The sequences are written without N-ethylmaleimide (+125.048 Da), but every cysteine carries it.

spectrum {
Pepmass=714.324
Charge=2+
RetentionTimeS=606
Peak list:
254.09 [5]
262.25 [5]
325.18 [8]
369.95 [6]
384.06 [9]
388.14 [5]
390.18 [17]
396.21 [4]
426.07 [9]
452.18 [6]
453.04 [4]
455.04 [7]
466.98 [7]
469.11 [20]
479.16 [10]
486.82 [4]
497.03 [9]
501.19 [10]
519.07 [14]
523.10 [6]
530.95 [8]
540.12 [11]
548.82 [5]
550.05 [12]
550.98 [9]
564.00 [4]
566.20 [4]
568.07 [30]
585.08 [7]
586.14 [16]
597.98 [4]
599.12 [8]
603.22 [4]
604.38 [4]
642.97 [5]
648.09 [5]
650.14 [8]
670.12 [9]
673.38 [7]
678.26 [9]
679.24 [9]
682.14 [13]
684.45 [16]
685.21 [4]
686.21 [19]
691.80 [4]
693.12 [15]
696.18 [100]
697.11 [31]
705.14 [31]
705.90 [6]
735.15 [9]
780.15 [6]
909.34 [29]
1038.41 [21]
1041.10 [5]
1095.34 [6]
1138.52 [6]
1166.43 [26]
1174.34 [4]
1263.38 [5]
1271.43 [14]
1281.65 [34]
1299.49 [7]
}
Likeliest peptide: RPYFESEEGADK - 99%
Mods: none
Formula: C62H90N16O23
Neutral mass: 1426.633 Da
Order not fixed by the main ion series: Y3-E5
Fragment assignments: 254.09 (b2), 262.25 (y2), 390.18 (y4), 501.19 (y5-H2O), 519.07 (y5), 648.09 (y6), 693.12 (b5), 705.14 (p-H2O²⁺), 735.15 (y7), 780.15 (b6), 909.34 (b7), 1038.41 (b8), 1095.34 (b9), 1138.52 (a10), 1166.43 (b10), 1174.34 (y10), 1263.38 (b11-H2O), 1271.43 (y11), 1281.65 (b11)

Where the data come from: Digestion: trypsin. For these measurements the instrument was Orbitrap Fusion Lumos and fragmentation was done by CID. MS2 resolution: low (0.5 m/z tolerance).